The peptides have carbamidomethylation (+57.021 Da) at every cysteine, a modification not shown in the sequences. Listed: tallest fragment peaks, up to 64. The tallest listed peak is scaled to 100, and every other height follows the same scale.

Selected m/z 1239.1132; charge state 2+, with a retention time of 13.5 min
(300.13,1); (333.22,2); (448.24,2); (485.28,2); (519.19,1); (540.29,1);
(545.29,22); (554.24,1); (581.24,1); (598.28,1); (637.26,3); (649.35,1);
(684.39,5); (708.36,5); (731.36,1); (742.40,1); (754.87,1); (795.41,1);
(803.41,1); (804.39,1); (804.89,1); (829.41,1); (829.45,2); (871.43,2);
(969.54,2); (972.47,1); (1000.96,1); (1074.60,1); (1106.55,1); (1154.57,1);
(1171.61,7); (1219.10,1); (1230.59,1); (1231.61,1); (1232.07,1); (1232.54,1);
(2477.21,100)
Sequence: RLEWVASISGGVSYTYYPDSVK
Probability correct: 90%
Not ruled out: none in contention
Chemical formula: C114H169N27O35
Calculated mass: 2476.2274 Da
Error: -6.3 ppm
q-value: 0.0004
Ions assigned: y5 = 545.29; y6 = 708.36; b5 = 684.39; y3 = 333.22; y7 = 871.43; y4 = 448.24; b15-NH3 2+ = 795.41; precursor-NH3 2+ = 1230.59; y8 = 972.47

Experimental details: organism=Saccharomyces cerevisiae. Conditions of this sample: genotype: wild type. Proteins were digested with trypsin.